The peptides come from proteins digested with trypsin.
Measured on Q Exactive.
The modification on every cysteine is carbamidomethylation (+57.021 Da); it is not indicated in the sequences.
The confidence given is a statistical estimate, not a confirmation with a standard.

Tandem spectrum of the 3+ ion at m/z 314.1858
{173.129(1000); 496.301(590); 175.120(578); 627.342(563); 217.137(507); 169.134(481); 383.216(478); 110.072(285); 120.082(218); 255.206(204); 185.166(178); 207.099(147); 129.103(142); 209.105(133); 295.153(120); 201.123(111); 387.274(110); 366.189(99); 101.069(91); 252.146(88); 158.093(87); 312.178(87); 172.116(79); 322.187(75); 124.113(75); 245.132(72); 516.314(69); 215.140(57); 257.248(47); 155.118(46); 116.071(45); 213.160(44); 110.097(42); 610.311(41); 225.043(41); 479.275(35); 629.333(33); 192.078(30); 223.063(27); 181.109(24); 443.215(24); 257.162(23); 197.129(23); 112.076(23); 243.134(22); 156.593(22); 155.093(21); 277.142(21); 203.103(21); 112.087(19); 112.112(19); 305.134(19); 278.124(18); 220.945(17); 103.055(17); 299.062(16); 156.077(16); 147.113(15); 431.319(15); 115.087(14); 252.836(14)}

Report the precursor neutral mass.
M = (m/z − 1.00728) × 3 = 939.536 Da.

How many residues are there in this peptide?
Number of residues: 8.

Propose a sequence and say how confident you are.
TVIMIAHR (very high)

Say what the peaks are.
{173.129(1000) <a2>; 496.301(590) <y4>; 175.120(578) <y1>; 627.342(563) <y5>; 217.137(507) <internal-IM-CO>; 169.134(481) <?>; 383.216(478) <y3>; 110.072(285) <immonium H>; 120.082(218) <?>; 255.206(204) <?>; 185.166(178) <internal-VI-CO>; 207.099(147) <?>; 129.103(142) <?>; 209.105(133) <internal-AH>; 295.153(120) <y2-NH3>; 201.123(111) <b2>; 387.274(110) <?>; 366.189(99) <y3-NH3>; 101.069(91) <?>; 252.146(88) <?>; 158.093(87) <y1-NH3>; 312.178(87) <y2>; 172.116(79) <?>; 322.187(75) <internal-IAH>; 124.113(75) <?>; 245.132(72) <internal-IM>; 516.314(69) <?>; 215.140(57) <?>; 257.248(47) <?>; 155.118(46) <?>; 116.071(45) <?>; 213.160(44) <internal-VI>; 110.097(42) <?>; 610.311(41) <y5-NH3>; 225.043(41) <?>; 479.275(35) <y4-NH3>; 629.333(33) <?>; 192.078(30) <?>; 223.063(27) <?>; 181.109(24) <internal-AH-CO>; 443.215(24) <?>; 257.162(23) <?>; 197.129(23) <?>; 112.076(23) <?>; 243.134(22) <?>; 156.593(22) <y2++>; 155.093(21) <?>; 277.142(21) <?>; 203.103(21) <?>; 112.087(19) <immonium R-NH3>; 112.112(19) <?>; 305.134(19) <?>; 278.124(18) <?>; 220.945(17) <?>; 103.055(17) <?>; 299.062(16) <?>; 156.077(16) <?>; 147.113(15) <?>; 431.319(15) <?>; 115.087(14) <?>; 252.836(14) <?>}

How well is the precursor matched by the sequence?
Calc. m/z 314.1847, error +3.4 ppm.

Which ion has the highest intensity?
The identity of the m/z 173.129 peak is a2: the first 2 residues (TV), charge 1+, minus CO.

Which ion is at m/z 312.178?
m/z 312.178 is labelled y2, which refers to the last 2 residues (HR), charge 1+.